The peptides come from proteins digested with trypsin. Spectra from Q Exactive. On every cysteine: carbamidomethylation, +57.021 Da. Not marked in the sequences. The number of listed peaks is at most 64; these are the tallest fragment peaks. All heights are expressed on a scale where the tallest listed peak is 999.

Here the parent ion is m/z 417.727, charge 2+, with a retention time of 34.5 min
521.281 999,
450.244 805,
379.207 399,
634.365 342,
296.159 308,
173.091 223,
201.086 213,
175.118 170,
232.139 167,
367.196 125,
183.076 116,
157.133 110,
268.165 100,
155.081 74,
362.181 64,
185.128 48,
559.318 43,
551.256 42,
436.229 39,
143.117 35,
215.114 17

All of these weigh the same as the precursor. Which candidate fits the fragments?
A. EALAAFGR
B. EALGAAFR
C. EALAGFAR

EALAAFGR, listed as A. Matched fragment ions of the b and y series: 7 for A, 4 for B and 5 for C.

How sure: 0.99
Fragment matches: int(AL-CO) (157.13) | a2 (173.09) | y1 (175.12) | b2-H2O (183.08) | int(AL) (185.13) | b2 (201.09) | y2-NH3 (215.11) | y2 (232.14) | b3-H2O (296.16) | y3-NH3 (362.18) | b4-H2O (367.20) | y3 (379.21) | y4 (450.24) | y5 (521.28) | y6 (634.37)